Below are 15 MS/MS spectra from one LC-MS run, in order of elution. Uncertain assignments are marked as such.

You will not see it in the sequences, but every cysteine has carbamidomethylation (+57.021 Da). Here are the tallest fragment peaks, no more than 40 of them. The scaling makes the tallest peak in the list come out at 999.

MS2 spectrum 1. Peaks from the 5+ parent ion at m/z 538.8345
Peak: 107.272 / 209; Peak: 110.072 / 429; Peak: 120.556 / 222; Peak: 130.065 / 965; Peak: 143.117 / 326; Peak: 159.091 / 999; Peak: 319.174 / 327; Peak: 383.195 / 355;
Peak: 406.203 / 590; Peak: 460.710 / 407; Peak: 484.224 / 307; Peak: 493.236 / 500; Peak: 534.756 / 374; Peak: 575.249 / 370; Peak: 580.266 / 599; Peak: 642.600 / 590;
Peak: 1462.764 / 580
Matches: {"GRHGSGSGHSSSYGQHGSGSGWSSSSGR": "weak, 60%"}
Peaks accounted for:
110.072	imm H
159.091	imm W
319.174	y_3
406.203	y_4
460.710	b_10^2+
484.224	y_10^2+
493.236	y_5
575.249	b_18^3+
580.266	y_6

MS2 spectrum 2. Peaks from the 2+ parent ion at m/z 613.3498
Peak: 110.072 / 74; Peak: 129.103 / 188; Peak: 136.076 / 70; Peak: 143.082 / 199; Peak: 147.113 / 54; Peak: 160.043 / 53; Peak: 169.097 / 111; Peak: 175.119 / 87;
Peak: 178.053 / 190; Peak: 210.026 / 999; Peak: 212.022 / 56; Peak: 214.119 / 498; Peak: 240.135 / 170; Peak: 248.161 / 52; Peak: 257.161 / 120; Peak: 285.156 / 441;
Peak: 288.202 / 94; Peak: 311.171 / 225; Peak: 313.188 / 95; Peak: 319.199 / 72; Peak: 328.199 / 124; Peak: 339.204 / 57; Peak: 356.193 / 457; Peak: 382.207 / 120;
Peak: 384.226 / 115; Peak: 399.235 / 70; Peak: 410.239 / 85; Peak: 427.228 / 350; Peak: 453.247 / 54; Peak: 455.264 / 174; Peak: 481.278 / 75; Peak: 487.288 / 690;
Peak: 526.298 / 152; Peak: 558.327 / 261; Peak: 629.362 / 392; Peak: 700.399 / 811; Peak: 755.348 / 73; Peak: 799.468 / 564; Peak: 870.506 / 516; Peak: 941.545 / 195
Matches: {"AAAAAAVAAAPAATK": "very strong, 99%"}
PTMs: none; Precursor mass error: +2.0 ppm; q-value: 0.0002; Species: Acanthamoeba castellanii
Peaks accounted for:
129.103	y_1-H2O
143.082	b_2
147.113	y_1
169.097	int. AP
214.119	b_3
240.135	int. AAP
248.161	y_2
257.161	a_4
285.156	b_4
311.171	int. AAAP
313.188	int. AAAV
319.199	y_3
328.199	a_5
356.193	b_5
399.235	a_6
427.228	b_6
487.288	y_5
526.298	b_7
558.327	y_6
629.362	y_7
700.399	y_8
799.468	y_9
870.506	y_10
941.545	y_11

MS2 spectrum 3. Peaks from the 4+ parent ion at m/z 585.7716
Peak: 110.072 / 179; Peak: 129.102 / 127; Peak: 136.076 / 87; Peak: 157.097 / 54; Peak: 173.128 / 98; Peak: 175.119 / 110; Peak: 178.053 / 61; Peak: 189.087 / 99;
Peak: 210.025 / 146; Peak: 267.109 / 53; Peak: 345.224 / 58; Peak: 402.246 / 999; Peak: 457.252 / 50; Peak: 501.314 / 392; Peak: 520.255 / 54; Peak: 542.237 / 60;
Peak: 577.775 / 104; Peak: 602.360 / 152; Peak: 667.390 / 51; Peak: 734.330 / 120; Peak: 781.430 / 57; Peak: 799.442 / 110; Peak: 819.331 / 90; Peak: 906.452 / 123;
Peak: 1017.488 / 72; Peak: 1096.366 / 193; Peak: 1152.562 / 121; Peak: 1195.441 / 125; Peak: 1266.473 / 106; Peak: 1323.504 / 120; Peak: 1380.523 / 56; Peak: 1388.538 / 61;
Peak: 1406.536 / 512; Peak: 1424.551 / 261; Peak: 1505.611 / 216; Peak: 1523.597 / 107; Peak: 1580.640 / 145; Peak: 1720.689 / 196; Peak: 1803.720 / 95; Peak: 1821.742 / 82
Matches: {"HTGVM(+15.99)VGMGQKDSYVGDEAQSK": "weak, 55%", "DTDCNGHGTHVAGTVGGTTVGVAR selected as M+1": "very weak, 15%"}
Different peptides fit this precursor.
Peaks accounted for (top candidate):
110.072	imm H
129.102	y_1-H2O
136.076	imm Y
542.237	b_5
734.330	y_7

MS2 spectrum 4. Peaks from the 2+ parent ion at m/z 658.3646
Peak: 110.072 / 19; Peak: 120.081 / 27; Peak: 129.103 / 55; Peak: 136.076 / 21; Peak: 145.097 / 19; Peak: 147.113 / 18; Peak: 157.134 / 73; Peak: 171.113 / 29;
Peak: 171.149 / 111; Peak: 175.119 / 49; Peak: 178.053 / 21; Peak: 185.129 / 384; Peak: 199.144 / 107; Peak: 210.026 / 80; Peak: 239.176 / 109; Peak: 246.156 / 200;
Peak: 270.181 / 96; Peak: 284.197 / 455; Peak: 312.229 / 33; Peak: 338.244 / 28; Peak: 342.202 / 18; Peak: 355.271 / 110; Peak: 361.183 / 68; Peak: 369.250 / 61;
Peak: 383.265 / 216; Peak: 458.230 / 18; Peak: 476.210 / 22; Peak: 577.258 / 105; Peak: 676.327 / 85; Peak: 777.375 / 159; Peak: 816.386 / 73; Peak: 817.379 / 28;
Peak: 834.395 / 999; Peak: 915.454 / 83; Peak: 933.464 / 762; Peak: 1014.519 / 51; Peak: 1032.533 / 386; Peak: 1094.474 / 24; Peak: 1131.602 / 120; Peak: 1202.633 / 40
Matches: {"IAVVVGTVTDDAR": "very strong, 99%"}
PTMs: none; Precursor mass error: +0.2 ppm; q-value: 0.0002; Species: Acanthamoeba castellanii
Peaks accounted for:
157.134	a_2
171.113	int. AV
171.149	int. VV-CO
175.119	y_1
185.129	b_2
199.144	int. VV
246.156	y_2
270.181	int. AVV
284.197	b_3
355.271	a_4
361.183	y_3
369.250	int. AVVV
383.265	b_4
458.230	y_9-H2O^2+
476.210	y_4
577.258	y_5
676.327	y_6
777.375	y_7
816.386	y_8-H2O
834.395	y_8
915.454	y_9-H2O
933.464	y_9
1014.519	y_10-H2O
1032.533	y_10
1131.602	y_11
1202.633	y_12

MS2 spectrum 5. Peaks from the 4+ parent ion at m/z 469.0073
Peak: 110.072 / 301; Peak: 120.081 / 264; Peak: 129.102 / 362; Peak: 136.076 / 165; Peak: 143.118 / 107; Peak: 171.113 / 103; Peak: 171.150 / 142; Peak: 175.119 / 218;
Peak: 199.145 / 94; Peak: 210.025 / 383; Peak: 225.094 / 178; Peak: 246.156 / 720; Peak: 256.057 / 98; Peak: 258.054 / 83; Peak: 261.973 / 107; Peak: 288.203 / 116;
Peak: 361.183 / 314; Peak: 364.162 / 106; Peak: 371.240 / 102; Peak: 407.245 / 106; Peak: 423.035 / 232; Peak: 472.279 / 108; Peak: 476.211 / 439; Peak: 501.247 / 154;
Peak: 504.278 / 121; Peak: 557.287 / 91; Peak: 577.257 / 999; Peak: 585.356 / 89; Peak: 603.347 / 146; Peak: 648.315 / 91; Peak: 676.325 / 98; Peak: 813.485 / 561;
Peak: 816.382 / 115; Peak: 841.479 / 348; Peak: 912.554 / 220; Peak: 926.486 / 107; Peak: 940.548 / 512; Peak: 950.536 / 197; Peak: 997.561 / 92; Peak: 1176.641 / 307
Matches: {"GKEDKIAVVVGTVTDDAR": "strong, 90%"}
PTMs: none; Precursor mass error: +2.6 ppm; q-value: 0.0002; Species: Acanthamoeba castellanii
Peaks accounted for:
143.118	int. AV-CO
171.113	int. AV
171.150	int. VV-CO
175.119	y_1
199.145	int. VV
246.156	y_2
361.183	y_3
476.211	y_4
577.257	y_5
676.325	y_6
813.485	a_8
816.382	y_8-H2O
841.479	b_8
912.554	a_9
940.548	b_9

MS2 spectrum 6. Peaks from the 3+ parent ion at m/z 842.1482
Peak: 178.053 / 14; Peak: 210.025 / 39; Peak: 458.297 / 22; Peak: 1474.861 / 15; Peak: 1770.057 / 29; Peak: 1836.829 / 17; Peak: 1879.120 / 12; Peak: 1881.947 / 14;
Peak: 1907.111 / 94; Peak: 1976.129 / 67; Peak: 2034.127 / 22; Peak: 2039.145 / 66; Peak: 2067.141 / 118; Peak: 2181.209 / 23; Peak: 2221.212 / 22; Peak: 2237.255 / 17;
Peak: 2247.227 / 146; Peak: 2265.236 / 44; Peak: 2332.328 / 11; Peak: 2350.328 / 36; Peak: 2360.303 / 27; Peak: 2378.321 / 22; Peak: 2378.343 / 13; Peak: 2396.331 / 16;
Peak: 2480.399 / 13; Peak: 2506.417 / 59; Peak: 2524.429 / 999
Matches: {"AAAIFPRPVQGPLRPVVHCPTIK": "strong, 90%"}
PTMs: only the fixed ones; Precursor mass error: -1.3 ppm; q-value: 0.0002; Species: Acanthamoeba castellanii
Peaks accounted for:
458.297	y_4
1474.861	b_14
1770.057	b_17
1879.120	a_18
1907.111	b_18
2034.127	y_18-NH3
2039.145	a_19
2067.141	b_19
2181.209	y_19-NH3
2237.255	a_21
2247.227	b_21-H2O
2265.236	b_21
2350.328	a_22
2360.303	b_22-H2O
2378.321	b_22
2524.429	parent

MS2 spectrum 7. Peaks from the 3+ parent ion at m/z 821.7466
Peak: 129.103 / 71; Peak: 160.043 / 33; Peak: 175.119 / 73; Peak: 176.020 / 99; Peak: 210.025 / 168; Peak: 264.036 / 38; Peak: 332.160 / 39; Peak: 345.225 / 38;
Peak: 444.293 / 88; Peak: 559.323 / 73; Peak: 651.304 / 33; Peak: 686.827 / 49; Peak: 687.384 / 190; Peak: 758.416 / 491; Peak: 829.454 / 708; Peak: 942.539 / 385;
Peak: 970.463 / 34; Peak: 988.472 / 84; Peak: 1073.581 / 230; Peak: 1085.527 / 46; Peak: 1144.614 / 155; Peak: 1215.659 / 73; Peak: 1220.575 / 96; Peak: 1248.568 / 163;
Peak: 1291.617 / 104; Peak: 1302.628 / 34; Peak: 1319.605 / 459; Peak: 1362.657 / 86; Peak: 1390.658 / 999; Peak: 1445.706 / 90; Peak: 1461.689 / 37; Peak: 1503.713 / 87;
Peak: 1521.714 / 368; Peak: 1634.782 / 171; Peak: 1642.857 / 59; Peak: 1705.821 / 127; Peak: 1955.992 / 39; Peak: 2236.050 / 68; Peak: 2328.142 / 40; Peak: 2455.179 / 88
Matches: {"VKADRDESSPYAAMLAAQDVAVR": "very strong, 98%"}
PTMs: none; Precursor mass error: -1.8 ppm; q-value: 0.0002; Species: Acanthamoeba castellanii
Peaks accounted for:
175.119	y_1
332.160	int. PYA
345.225	y_3
444.293	y_4
559.323	y_5
651.304	b_12-H2O^2+
686.827	b_13-H2O^2+
687.384	y_6
758.416	y_7
829.454	y_8
942.539	y_9
970.463	b_9-H2O
988.472	b_9
1073.581	y_10
1085.527	b_10
1144.614	y_11
1215.659	y_12
1248.568	b_11
1319.605	b_12
1362.657	a_13
1390.658	b_13
1503.713	b_14-H2O
1521.714	b_14
1634.782	b_15
1705.821	b_16
2236.050	y_21

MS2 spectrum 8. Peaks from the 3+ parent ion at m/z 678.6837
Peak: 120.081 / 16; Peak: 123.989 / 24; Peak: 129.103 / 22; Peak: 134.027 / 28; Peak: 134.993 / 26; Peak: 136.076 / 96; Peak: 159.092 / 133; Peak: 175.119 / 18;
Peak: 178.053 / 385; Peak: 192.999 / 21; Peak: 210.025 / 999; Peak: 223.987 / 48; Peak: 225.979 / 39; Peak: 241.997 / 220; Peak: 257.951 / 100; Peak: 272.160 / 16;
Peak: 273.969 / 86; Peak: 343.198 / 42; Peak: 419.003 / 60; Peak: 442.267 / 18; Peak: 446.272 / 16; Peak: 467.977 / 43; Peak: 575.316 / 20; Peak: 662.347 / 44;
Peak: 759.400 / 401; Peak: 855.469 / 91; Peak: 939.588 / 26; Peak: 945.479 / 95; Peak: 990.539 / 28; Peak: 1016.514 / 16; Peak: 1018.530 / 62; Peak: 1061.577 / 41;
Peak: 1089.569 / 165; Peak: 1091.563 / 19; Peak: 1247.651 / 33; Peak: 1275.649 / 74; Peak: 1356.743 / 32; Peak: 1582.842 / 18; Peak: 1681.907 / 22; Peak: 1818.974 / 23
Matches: {"ALRLETGNYAWPSEAVTR": "strong, 90%"}
PTMs: none; Precursor mass error: -1.9 ppm; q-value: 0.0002; Species: Acanthamoeba castellanii
Peaks accounted for:
136.076	imm Y
159.092	imm W
175.119	y_1
272.160	int. AVT
446.272	y_4
575.316	y_5
662.347	y_6
759.400	y_7
855.469	b_8
945.479	y_8
990.539	a_9
1016.514	y_9
1018.530	b_9
1061.577	a_10
1089.569	b_10
1247.651	a_11
1275.649	b_11

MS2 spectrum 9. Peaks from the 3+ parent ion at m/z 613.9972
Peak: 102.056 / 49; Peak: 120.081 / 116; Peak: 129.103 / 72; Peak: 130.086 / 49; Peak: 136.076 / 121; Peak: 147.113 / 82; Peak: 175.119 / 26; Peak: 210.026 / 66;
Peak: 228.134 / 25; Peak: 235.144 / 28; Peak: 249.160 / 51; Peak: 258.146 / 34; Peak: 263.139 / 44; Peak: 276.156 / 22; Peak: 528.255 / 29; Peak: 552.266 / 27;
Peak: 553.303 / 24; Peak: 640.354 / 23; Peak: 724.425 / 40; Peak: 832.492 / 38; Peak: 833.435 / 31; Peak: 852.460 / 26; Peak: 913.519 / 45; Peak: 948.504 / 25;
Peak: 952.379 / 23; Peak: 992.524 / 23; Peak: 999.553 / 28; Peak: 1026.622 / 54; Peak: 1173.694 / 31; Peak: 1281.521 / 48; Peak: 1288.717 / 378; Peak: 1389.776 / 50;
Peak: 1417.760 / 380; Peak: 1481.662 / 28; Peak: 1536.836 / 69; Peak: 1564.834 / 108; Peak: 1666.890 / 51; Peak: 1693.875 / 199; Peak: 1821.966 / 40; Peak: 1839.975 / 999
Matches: {"RRPYQIVLFDEFEK": "very strong, 99%"}
PTMs: none; Precursor mass error: +1.0 ppm; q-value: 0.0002; Species: Acanthamoeba castellanii
Peaks accounted for:
102.056	imm E
120.081	imm F
129.103	y_1-H2O
130.086	y_1-NH3
136.076	imm Y
147.113	y_1
258.146	y_2-H2O
276.156	y_2
552.266	y_4
833.435	y_13-H2O^2+
1026.622	b_8
1173.694	b_9
1288.717	b_10
1417.760	b_11
1536.836	a_12
1564.834	b_12
1693.875	b_13
1839.975	parent

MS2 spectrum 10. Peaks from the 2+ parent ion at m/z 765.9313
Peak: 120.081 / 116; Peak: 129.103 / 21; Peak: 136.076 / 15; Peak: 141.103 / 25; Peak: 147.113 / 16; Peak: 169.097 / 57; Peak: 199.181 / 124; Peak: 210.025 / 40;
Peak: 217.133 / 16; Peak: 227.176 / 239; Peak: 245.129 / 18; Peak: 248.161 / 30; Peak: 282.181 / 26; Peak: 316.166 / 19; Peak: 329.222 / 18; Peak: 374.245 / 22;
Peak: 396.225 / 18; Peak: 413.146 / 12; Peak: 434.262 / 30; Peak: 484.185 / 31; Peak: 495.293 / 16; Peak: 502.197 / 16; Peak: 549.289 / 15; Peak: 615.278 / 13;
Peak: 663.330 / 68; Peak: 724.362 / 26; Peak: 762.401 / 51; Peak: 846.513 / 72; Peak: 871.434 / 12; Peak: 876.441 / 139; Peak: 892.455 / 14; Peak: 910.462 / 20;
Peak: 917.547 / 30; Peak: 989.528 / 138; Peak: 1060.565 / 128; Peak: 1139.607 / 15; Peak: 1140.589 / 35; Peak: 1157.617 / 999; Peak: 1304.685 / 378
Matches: {"LLFPALNVNDSVTK": "very strong, 99%"}
PTMs: none; Precursor mass error: +1.8 ppm; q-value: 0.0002; Species: Acanthamoeba castellanii
Peaks accounted for:
120.081	imm F
129.103	y_1-H2O
141.103	int. PA-CO
147.113	y_1
169.097	int. PA
199.181	a_2
217.133	int. FP-CO
227.176	b_2
245.129	int. FP
248.161	y_2
282.181	int. PAL
316.166	int. FPA
329.222	y_3-H2O
374.245	b_3
396.225	int. PALN
434.262	y_4
495.293	int. PALNV
549.289	y_5
663.330	y_6
762.401	y_7
876.441	y_8
989.528	y_9
1060.565	y_10
1139.607	y_11-H2O
1140.589	y_11-NH3
1157.617	y_11
1304.685	y_12

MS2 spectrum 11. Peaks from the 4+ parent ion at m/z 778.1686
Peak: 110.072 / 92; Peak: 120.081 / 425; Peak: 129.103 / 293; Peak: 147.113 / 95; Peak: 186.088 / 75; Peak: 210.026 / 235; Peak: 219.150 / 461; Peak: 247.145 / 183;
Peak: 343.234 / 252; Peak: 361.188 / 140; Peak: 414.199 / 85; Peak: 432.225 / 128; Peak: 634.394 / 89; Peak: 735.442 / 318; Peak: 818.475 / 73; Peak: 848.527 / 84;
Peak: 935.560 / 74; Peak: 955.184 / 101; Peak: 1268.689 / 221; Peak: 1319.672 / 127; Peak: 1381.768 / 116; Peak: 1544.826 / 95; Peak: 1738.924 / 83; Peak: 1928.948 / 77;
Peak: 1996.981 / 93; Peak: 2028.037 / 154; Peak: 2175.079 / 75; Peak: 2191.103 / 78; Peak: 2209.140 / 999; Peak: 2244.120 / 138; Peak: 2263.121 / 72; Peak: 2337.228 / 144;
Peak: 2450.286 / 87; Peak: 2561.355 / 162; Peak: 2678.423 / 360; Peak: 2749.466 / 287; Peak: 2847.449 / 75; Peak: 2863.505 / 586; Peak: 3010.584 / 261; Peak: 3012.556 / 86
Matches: {"VFNAVEIKPEMIGHYLGEFSITYKPVK": "very strong, 99%"}
PTMs: none; Precursor mass error: +3.0 ppm; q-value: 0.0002; Species: Acanthamoeba castellanii
Peaks accounted for:
110.072	imm H
120.081	imm F
129.103	y_1-H2O
147.113	y_1
186.088	int. NA
219.150	a_2
247.145	b_2
343.234	y_3
361.188	b_3
414.199	int. NAVE
432.225	b_4
634.394	y_5
735.442	y_6
848.527	y_7
935.560	y_8
955.184	y_25^3+
1268.689	y_11
1381.768	y_12
1544.826	y_13
1738.924	y_15
2028.037	b_18
2175.079	b_19
2209.140	y_19
2244.120	b_20-H2O
2337.228	y_20
2561.355	y_22-H2O
2678.423	y_23
2749.466	y_24
2847.449	b_25-NH3
2863.505	y_25
3010.584	y_26

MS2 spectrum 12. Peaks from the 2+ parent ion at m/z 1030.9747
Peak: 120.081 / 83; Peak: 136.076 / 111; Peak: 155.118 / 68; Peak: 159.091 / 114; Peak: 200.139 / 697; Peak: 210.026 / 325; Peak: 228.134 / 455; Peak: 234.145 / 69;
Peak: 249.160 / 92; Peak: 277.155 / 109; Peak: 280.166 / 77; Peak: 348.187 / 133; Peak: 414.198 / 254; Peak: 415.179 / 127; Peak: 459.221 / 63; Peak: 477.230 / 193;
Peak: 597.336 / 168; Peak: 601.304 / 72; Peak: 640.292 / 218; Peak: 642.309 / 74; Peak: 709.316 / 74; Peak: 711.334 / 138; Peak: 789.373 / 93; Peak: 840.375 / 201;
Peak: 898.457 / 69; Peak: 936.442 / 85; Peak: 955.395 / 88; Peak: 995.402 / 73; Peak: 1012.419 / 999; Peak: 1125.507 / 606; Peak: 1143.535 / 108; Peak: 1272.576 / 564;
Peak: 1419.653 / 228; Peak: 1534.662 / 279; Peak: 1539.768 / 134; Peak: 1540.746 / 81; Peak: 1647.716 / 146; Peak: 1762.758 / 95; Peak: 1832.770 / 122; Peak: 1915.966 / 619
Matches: {"NIADLDFFIGDEAYENSK": "very strong, 99%"}
PTMs: none; Precursor mass error: -1.3 ppm; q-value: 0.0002; Species: Acanthamoeba castellanii
Peaks accounted for:
120.081	imm F
136.076	imm Y
200.139	a_2
228.134	b_2
234.145	y_2
348.187	y_3
414.198	b_4
415.179	int. ADLD
459.221	y_4-H2O
477.230	y_4
640.292	y_5
642.309	b_6
711.334	y_6
789.373	b_7
840.375	y_7
936.442	b_8
955.395	y_8
995.402	y_9-NH3
1012.419	y_9
1125.507	y_10
1272.576	y_11
1419.653	y_12
1534.662	y_13
1762.758	y_15

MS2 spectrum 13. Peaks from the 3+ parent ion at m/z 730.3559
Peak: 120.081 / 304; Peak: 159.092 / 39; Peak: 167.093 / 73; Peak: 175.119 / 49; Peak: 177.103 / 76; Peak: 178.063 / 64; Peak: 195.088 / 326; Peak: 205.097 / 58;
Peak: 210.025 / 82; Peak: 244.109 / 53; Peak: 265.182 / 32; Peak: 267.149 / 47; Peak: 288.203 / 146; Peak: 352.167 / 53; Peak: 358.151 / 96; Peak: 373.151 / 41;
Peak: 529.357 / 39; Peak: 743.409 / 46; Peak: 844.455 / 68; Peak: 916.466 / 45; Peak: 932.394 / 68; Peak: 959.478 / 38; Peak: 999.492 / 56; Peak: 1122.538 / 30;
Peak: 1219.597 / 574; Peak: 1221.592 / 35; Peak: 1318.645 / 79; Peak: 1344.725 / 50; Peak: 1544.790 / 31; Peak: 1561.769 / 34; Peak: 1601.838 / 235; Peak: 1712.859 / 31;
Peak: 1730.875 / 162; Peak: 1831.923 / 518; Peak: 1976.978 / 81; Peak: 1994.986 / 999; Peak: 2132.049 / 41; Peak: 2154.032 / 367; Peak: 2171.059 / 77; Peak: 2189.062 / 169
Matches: {"GHYTEGAELVEEVMDVVRR": "strong, 90%"}
PTMs: none; Precursor mass error: -5.7 ppm; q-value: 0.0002; Species: Acanthamoeba castellanii
Peaks accounted for:
167.093	a_2
175.119	y_1
195.088	b_2
265.182	y_4^2+
358.151	b_3
529.357	y_4
916.466	y_16^2+
1344.725	y_11
1601.838	y_14
1712.859	y_15-H2O
1730.875	y_15
1831.923	y_16
1976.978	y_17-H2O
1994.986	y_17
2132.049	y_18
2189.062	parent

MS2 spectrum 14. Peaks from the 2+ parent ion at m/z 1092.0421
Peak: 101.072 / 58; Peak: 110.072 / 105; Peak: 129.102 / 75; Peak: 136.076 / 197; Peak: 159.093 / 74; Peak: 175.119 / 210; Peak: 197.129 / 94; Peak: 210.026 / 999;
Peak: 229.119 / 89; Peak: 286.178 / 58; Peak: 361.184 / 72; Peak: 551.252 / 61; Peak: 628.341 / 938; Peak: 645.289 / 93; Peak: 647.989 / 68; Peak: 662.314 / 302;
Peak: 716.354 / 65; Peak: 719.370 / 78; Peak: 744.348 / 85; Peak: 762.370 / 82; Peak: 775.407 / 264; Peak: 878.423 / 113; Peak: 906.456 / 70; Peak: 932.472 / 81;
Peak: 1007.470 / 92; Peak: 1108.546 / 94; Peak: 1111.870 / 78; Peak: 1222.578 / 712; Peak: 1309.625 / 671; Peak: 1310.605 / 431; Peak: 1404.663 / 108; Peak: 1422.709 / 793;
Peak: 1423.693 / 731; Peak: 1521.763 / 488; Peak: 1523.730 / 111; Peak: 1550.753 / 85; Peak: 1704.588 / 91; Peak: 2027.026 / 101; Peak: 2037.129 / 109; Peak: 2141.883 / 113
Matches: {"DLYGNVVLSGGTTMFPGIADR": "very strong, 99%"}
PTMs: none; Precursor mass error: -1.5 ppm; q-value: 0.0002
Peaks accounted for:
136.076	imm Y
175.119	y_1
229.119	b_2
361.184	y_3
628.341	y_6
645.289	b_6-NH3
662.314	b_6
744.348	b_7-NH3
775.407	y_7
906.456	y_8
1108.546	y_10
1222.578	y_12
1309.625	y_13
1422.709	y_14
1521.763	y_15

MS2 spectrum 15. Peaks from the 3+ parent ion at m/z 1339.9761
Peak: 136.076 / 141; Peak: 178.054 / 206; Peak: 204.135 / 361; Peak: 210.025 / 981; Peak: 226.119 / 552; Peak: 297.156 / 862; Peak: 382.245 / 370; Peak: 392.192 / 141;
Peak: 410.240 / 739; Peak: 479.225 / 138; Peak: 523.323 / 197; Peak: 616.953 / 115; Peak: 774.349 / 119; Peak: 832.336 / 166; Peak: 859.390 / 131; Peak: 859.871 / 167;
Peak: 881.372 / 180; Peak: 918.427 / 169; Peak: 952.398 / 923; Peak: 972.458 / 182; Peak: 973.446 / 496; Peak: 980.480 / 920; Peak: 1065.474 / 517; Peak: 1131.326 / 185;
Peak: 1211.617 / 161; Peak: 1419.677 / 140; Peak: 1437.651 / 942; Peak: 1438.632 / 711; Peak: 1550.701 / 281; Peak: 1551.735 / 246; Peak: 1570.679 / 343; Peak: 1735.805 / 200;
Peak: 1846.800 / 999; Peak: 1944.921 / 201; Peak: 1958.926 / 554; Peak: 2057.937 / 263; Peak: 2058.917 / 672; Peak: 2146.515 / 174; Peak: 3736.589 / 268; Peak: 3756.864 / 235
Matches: {"AITDCGFEHPSQVQFEVIPQAILGTDVICQANSGMGK": "strong, 90%"}
PTMs: only the fixed ones; Precursor mass error: -0.1 ppm; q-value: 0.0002; Species: Acanthamoeba castellanii
Peaks accounted for:
204.135	y_2
226.119	int. PQ
297.156	int. PQA
392.192	y_4
410.240	int. IPQA
479.225	y_5
523.323	int. PQAIL
774.349	y_8-H2O
859.390	b_15^2+
952.398	y_9
973.446	b_17^2+
980.480	y_19^2+
1065.474	y_10
1437.651	y_14
1550.701	y_15
1570.679	b_14
1846.800	b_16

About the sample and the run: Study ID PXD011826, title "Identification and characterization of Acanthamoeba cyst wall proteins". This sample is of Acanthamoeba castellanii str. Neff origin. Experimental condition: strain: Neff; material: purified mature cyst walls. Digest: trypsin.